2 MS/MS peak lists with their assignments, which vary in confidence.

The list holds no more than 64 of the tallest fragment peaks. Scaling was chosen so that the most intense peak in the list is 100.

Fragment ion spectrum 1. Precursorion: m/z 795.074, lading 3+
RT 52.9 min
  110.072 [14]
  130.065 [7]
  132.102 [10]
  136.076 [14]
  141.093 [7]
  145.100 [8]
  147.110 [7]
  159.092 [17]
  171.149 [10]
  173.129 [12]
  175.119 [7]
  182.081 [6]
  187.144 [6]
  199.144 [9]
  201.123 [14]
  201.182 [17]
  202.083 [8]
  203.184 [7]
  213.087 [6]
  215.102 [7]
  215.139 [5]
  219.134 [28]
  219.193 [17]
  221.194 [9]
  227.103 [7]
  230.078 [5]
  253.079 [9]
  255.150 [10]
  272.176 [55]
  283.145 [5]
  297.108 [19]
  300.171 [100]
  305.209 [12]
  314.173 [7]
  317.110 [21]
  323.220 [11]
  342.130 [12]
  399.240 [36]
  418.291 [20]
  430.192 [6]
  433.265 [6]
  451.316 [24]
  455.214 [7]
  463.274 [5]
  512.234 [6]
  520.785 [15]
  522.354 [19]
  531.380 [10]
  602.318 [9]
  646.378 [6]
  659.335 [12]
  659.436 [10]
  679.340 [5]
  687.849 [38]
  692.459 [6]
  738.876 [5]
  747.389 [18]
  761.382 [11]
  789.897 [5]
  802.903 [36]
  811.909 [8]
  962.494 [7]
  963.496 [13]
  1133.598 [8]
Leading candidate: (+304.21)-IIQHEDYNGFTISNDISL (weak) or (+304.21)-IIQHEDYNGFTLSNDISL (weak)
Explained peaks under the best match:
110.072  immonium H
132.102  y1
136.076  immonium Y
201.123  y2-H2O
219.134  y2
305.209  intact tag
317.110  int(SND)
418.291  b1
430.192  int(ISND)
463.274  b5++
520.785  b6++
531.380  b2
602.318  b7++
659.335  b8++
659.436  b3
679.340  b9-NH3++
687.849  b9++
761.382  b10++
802.903  b11-H2O++
811.909  b11++

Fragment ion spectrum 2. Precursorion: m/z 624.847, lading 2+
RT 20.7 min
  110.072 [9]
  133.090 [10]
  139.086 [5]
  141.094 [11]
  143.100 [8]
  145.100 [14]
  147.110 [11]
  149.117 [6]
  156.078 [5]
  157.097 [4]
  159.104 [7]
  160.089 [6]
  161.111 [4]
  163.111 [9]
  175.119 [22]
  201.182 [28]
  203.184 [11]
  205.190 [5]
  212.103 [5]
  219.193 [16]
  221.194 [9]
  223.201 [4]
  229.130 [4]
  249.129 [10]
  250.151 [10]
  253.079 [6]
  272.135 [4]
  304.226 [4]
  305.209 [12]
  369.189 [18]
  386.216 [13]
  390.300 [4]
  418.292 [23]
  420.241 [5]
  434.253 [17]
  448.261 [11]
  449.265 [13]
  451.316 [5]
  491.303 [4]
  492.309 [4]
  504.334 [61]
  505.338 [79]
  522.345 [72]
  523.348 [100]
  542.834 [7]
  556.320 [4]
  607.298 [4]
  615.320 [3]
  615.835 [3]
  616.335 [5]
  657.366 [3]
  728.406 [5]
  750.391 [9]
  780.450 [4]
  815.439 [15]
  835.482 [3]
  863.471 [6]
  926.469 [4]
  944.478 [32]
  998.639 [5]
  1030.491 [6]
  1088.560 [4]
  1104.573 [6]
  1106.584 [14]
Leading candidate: (+304.21)-ESATGLPNR (weak) or (+304.21)-ESATGIPNR (weak)
Explained peaks under the best match:
175.119  y1
250.151  y4++
272.135  y2-NH3
369.189  y3-NH3
386.216  y3
434.253  b1
556.320  y5
615.835  prec-H2O++
616.335  prec-NH3++
657.366  y6
728.406  y7
750.391  b5
815.439  y8
835.482  a6
863.471  b6

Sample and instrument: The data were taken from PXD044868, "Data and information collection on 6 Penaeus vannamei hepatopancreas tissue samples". Material from Penaeus vannamei was analysed. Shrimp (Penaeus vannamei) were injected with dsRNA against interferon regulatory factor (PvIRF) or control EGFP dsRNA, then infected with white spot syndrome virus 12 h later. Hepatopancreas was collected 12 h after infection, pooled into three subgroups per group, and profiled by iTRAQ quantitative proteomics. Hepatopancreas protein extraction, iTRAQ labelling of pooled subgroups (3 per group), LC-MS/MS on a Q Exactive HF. The sample: material: hepatopancreas; treatment: white spot syndrome virus infection; time: 12 h post infection. The enzyme used for digestion was trypsin. The mass spectrometer used for acquisition was Q Exactive HF.